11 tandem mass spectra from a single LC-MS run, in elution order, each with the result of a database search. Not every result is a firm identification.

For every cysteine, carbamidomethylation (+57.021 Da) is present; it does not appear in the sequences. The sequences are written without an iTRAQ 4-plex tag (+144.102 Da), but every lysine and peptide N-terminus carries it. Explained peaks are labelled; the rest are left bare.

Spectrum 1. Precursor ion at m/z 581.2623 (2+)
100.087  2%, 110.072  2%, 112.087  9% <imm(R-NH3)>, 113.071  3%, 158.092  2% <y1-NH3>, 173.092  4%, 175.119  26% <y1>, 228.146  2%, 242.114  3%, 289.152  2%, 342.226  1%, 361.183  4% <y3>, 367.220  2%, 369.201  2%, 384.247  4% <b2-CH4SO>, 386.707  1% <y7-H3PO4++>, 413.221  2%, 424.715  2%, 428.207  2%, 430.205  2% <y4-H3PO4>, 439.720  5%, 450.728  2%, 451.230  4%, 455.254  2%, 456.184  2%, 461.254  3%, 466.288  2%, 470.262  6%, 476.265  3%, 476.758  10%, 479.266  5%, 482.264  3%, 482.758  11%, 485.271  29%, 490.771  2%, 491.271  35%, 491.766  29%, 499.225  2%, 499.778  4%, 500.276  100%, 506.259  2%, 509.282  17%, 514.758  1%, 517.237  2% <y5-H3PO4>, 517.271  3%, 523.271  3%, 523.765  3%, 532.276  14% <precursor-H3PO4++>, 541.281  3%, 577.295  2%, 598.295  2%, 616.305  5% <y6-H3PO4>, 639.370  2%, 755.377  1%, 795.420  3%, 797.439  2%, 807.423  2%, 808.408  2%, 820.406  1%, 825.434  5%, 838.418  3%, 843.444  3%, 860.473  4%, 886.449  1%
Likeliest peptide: M(+15.99)RVSS(+79.97)GER [0.80] / M(+15.99)RVS(+79.97)SGER [0.10]

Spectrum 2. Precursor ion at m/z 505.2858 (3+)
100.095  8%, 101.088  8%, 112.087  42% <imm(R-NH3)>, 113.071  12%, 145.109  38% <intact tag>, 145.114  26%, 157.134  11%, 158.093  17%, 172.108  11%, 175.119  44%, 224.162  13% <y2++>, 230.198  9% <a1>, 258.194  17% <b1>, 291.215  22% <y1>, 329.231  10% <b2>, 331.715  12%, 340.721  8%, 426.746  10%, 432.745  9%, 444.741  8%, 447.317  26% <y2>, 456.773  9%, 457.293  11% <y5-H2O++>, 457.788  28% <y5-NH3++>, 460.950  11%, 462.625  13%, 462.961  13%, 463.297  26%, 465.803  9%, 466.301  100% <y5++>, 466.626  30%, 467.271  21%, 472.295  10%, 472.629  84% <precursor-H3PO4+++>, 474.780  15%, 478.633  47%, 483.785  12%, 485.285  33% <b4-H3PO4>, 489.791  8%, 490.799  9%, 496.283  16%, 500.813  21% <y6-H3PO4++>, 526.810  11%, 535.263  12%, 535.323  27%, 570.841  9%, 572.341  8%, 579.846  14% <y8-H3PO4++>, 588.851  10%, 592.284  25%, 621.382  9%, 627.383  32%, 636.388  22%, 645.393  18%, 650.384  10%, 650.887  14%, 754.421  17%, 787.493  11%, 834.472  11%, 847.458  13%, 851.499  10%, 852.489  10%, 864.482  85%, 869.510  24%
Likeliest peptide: LASS(+79.97)PKDRK [0.98]
Error: -2.3 ppm

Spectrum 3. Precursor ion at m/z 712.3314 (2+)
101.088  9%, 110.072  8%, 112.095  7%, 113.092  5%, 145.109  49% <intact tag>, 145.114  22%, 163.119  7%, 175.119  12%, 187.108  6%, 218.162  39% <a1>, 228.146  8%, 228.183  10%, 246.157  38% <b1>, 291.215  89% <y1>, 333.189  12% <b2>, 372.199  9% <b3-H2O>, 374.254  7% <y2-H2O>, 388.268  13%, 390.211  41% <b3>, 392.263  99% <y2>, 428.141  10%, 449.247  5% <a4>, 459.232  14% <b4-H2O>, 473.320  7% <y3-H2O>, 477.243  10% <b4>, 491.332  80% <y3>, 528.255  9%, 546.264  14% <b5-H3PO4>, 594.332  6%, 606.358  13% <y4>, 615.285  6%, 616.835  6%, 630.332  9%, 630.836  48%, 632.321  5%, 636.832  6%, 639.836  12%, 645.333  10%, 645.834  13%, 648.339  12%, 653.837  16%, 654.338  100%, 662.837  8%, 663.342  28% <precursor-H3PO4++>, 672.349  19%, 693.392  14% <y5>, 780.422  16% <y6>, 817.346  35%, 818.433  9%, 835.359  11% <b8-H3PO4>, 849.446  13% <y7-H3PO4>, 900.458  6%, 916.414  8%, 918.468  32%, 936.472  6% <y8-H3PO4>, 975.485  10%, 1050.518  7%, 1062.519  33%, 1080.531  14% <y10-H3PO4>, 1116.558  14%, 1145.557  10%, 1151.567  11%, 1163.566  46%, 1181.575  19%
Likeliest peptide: TSGSS(+79.97)SSDVTK [0.95]
Error: -0.0 ppm | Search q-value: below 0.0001

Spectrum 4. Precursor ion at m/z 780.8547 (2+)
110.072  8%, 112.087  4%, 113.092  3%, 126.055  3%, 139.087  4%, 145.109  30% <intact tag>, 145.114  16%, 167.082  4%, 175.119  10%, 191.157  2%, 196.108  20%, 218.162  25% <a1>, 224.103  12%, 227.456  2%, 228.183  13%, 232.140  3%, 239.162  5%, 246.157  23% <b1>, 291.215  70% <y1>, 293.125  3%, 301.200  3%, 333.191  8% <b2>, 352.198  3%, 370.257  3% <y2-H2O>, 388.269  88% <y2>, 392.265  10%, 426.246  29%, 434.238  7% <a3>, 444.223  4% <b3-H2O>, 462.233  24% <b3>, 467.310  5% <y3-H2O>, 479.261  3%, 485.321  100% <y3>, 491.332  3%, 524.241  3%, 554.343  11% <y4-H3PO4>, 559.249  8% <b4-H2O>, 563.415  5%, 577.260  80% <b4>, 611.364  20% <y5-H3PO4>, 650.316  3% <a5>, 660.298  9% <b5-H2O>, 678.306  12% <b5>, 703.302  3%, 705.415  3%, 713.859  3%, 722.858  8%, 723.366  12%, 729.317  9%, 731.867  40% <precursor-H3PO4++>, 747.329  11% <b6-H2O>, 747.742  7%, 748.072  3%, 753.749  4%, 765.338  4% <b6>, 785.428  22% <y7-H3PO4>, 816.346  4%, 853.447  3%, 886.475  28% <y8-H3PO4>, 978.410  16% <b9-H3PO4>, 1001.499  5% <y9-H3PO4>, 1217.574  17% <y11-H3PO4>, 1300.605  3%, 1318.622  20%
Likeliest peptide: TSEDTSSGS(+79.97)PPK [0.99]
Error: -0.7 ppm

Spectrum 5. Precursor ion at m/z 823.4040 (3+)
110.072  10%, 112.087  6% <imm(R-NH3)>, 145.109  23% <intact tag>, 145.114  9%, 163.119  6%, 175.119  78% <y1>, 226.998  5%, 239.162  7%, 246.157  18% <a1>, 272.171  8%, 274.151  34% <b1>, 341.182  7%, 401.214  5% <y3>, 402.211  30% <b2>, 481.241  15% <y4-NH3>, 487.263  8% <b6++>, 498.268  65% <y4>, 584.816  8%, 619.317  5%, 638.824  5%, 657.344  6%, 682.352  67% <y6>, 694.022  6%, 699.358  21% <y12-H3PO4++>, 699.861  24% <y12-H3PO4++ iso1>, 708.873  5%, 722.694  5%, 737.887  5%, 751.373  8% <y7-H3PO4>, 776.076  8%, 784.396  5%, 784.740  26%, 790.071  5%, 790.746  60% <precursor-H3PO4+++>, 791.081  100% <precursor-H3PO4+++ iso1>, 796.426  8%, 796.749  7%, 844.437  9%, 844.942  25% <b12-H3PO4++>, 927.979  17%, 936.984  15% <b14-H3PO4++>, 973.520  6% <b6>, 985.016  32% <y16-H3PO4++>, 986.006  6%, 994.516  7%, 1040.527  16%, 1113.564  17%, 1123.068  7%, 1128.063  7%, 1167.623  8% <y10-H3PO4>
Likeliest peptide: EQPSKDTESGKS(+79.97)PSPPER [0.98]
Error: -2.3 ppm

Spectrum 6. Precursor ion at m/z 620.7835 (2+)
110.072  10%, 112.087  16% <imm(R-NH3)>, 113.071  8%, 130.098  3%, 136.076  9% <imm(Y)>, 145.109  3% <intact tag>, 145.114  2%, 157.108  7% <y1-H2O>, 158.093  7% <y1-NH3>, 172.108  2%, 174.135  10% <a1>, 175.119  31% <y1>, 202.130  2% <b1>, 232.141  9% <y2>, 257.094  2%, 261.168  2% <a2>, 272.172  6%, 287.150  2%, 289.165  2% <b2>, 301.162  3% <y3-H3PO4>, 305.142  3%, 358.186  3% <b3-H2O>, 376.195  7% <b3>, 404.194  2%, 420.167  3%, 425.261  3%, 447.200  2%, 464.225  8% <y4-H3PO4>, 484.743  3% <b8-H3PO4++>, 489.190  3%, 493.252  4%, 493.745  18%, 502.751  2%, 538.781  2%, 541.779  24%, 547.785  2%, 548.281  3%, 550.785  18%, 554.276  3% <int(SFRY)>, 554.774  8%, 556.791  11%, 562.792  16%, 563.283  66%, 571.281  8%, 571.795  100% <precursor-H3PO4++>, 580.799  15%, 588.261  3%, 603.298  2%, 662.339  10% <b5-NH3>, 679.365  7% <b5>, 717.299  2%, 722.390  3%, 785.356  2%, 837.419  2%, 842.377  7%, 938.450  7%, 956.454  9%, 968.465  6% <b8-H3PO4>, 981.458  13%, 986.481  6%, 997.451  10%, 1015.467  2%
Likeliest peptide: GSSFRYS(+79.97)GR [0.99]
Error: +0.4 ppm

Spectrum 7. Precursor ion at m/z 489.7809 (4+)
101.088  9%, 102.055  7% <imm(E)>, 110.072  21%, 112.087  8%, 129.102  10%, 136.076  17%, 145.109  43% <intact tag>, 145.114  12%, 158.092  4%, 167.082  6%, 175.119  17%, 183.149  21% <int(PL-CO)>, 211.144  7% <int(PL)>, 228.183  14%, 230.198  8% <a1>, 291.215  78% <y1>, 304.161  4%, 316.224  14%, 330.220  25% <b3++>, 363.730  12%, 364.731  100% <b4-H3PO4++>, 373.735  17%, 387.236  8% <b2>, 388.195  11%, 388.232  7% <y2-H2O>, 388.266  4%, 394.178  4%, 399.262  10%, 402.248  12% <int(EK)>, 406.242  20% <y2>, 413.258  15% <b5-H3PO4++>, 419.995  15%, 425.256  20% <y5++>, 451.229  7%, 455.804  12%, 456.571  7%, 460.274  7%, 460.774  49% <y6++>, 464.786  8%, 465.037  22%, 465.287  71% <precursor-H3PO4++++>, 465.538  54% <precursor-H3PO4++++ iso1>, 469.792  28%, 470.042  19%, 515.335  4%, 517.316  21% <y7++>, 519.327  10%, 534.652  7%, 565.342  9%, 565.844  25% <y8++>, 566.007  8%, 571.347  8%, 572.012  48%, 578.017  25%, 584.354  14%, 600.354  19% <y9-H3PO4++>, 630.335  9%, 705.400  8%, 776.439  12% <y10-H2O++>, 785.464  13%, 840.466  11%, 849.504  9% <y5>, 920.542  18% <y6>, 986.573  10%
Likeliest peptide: LEKS(+79.97)PLAGNKDK [0.99]
Error: +0.3 ppm | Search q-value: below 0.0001

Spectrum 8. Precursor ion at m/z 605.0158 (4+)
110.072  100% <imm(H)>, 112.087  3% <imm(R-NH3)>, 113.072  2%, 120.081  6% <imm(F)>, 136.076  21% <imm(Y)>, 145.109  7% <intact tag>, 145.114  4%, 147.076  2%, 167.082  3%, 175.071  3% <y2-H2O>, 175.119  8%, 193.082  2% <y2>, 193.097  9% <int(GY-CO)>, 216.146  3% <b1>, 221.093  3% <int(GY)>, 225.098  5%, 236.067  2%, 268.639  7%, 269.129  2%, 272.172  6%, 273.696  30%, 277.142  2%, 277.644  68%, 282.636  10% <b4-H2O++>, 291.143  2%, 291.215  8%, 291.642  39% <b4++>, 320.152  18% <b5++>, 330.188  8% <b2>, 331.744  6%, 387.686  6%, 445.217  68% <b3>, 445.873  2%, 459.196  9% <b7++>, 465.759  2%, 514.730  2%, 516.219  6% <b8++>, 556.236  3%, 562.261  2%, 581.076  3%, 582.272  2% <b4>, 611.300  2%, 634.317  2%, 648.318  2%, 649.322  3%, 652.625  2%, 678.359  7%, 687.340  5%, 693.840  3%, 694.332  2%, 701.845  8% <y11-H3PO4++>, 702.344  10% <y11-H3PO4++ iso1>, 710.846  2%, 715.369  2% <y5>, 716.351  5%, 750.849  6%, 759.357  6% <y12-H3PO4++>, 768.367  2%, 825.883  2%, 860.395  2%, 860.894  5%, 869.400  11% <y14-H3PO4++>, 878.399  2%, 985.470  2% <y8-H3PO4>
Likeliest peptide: ANDHGYDNFRS(+79.97)SNKYSSS [0.40] / ANDHGYDNFRSS(+79.97)NKYSSS [0.40] / ANDHGYDNFRSSNKYS(+79.97)SS [0.15]

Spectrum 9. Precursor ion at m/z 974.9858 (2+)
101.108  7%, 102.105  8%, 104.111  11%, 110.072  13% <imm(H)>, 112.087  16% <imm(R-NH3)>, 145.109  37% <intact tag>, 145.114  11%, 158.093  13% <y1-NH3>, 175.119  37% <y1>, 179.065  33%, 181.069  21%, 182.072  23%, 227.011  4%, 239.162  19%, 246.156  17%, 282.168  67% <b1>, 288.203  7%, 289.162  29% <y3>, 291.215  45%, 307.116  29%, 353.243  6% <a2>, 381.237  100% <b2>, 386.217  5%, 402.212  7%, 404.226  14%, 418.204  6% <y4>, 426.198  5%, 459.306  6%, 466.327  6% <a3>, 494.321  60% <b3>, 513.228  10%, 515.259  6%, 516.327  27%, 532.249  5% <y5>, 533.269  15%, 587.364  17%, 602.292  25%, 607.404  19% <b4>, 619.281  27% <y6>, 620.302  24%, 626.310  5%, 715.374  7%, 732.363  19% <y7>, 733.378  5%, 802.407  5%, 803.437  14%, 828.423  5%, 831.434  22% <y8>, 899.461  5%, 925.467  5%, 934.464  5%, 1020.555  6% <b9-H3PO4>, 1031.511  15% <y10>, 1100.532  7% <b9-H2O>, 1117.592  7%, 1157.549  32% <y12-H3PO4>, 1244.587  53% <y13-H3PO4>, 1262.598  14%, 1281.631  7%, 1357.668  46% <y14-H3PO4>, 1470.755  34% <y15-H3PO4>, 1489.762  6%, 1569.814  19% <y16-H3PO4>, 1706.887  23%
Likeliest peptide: HVILSGS(+79.97)AEVISNEGGR [0.98]
Error: +1.7 ppm

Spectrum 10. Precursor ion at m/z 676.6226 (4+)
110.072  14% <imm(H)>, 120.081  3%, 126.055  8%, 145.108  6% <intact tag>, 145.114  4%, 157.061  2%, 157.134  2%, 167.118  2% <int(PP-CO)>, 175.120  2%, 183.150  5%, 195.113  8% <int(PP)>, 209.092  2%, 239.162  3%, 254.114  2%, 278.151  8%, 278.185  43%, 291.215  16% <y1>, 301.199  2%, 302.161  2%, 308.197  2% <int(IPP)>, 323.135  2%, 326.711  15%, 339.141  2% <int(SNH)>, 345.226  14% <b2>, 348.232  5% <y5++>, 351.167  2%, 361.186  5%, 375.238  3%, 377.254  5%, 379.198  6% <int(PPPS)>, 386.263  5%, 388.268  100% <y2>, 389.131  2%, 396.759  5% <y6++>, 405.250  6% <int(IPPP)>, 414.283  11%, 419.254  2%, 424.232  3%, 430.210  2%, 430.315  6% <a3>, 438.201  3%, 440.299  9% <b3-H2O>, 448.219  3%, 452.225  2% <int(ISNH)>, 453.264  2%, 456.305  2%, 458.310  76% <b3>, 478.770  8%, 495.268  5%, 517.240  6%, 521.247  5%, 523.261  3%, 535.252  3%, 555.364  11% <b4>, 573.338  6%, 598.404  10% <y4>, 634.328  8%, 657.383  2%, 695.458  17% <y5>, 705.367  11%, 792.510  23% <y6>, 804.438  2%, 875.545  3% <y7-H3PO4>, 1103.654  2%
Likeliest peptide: VTIPPPSSSVAISNHVT(+79.97)PPPIPK [0.30] / VTIPPPS(+79.97)SSVAISNHVTPPPIPK [0.25] / VTIPPPSS(+79.97)SVAISNHVTPPPIPK [0.25]

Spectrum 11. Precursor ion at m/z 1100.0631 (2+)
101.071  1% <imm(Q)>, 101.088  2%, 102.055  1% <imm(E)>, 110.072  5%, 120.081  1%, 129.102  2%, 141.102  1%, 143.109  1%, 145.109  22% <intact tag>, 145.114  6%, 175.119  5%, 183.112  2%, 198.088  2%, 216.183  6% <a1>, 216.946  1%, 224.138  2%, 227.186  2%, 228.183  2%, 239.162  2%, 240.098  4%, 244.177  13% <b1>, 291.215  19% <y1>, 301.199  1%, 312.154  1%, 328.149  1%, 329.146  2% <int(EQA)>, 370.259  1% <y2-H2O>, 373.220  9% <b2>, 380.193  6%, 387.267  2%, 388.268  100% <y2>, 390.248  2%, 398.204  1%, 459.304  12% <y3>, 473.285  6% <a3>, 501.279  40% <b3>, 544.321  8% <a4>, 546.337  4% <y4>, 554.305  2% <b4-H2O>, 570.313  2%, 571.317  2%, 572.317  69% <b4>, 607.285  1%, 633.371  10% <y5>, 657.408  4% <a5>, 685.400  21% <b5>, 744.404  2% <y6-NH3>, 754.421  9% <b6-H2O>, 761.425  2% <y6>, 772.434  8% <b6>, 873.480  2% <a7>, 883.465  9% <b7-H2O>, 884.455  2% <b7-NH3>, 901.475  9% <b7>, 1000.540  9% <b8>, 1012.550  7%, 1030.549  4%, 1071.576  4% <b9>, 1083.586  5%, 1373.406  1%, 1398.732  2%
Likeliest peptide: VEQALSEVAS(+79.97)SLQSSAPK [0.65] / VEQALSEVASS(+79.97)LQSSAPK [0.35]

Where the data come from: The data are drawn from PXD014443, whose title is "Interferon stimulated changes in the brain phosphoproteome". Sample organism: Mus musculus. Recorded for this sample: material: primary astrocytes; extract: singly phosphorylated peptides; fraction: 2. Cleaved with trypsin. Instrument used: Q Exactive.